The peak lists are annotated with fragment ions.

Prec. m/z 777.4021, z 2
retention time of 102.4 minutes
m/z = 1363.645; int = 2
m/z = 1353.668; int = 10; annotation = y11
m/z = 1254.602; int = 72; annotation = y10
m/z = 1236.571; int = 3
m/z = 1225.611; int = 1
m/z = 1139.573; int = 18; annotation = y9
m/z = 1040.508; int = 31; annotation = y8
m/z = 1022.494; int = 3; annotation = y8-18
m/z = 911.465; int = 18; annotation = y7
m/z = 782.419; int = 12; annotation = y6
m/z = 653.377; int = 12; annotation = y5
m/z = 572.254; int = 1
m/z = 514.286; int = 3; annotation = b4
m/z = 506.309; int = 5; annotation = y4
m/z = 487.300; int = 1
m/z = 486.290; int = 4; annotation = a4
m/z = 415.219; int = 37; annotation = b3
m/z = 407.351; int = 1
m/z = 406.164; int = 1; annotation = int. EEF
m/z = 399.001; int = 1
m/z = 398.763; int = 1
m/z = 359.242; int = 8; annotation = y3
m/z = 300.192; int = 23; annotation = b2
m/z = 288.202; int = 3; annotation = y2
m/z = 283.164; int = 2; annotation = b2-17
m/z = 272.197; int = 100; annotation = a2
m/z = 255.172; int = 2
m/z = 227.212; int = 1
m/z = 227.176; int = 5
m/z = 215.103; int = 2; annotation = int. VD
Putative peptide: K(lac)VDVEEEFFALR
Match confidence: fair, 75%

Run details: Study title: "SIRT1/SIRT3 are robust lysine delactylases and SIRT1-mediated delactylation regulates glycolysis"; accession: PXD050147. Species: Homo sapiens. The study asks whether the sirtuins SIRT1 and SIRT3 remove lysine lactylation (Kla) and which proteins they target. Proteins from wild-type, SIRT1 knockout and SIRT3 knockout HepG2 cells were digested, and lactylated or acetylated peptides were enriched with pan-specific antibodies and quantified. Sample conditions: strain: HepG2; material: cells; health: hepatoblastoma; genotype: SIRT1 knockout; extract: lysine lactylation peptide enrichment (pan anti-Kla). Cleavage enzyme: trypsin. The measurements used Q Exactive HF as the mass spectrometer and HCD for fragmentation.